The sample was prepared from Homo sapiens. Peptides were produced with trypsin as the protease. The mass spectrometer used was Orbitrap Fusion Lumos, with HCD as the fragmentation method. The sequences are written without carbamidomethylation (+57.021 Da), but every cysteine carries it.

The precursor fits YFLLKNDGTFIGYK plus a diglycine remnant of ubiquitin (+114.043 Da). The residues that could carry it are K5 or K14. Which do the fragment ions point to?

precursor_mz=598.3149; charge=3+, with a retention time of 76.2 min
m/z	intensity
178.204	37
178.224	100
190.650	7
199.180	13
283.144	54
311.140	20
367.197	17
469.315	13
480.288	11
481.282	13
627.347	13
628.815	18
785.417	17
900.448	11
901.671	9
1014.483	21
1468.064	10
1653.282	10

The evidence from y3 at 367.197, y5 at 627.347 and y7 at 785.417 fits K5 and not K14. K5 is the modified position, so the peptide reads YFLLK(gg)NDGTFIGYK.

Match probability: 0.99
Assigned peaks: 283.144 a2, 311.140 b2, 367.197 y3, 469.315 int(LLK(gg)), 480.288 y4, 627.347 y5, 628.815 y10++, 785.417 y7, 900.448 y8, 1014.483 y9